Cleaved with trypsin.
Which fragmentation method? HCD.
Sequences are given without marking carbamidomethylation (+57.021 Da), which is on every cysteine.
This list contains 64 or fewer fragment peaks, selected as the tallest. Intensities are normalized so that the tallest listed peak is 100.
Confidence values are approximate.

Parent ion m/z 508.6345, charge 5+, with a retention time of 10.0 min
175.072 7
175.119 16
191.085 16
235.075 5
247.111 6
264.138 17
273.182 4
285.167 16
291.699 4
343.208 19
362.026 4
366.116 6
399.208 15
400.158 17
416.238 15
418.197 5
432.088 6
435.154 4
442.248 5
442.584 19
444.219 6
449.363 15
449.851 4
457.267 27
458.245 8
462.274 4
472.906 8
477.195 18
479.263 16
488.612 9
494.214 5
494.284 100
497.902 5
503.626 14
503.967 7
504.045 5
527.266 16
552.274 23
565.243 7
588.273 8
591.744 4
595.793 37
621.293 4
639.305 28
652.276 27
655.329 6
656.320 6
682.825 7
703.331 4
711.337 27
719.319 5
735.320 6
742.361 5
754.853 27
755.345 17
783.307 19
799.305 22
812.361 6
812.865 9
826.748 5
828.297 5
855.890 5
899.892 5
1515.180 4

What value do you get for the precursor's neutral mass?
Applying (m/z − 1.00728) × 5 yields 2538.136 Da.

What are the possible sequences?
RQNQQSSSDSGSSSSSEDERPKR 99%

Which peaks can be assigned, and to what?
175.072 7 ?
175.119 16 y1
191.085 16 ?
235.075 5 ?
247.111 6 ?
264.138 17 b4²⁺
273.182 4 ?
285.167 16 b2
291.699 4 ?
343.208 19 y5²⁺
362.026 4 ?
366.116 6 ?
399.208 15 b3
400.158 17 ?
416.238 15 ?
418.197 5 ?
432.088 6 ?
435.154 4 ?
442.248 5 ?
442.584 19 ?
444.219 6 ?
449.363 15 ?
449.851 4 ?
457.267 27 ?
458.245 8 ?
462.274 4 ?
472.906 8 ?
477.195 18 ?
479.263 16 ?
488.612 9 ?
494.214 5 ?
494.284 100 ?
497.902 5 ?
503.626 14 ?
503.967 7 ?
504.045 5 ?
527.266 16 b4
552.274 23 y9²⁺
565.243 7 ?
588.273 8 ?
591.744 4 ?
595.793 37 y10²⁺
621.293 4 ?
639.305 28 y11²⁺
652.276 27 ?
655.329 6 b5
656.320 6 ?
682.825 7 y12²⁺
703.331 4 ?
711.337 27 y13²⁺
719.319 5 ?
735.320 6 ?
742.361 5 b6
754.853 27 y14²⁺
755.345 17 ?
783.307 19 ?
799.305 22 ?
812.361 6 y15²⁺
812.865 9 y15²⁺ M+1
826.748 5 ?
828.297 5 ?
855.890 5 y16²⁺
899.892 5 ?
1515.180 4 ?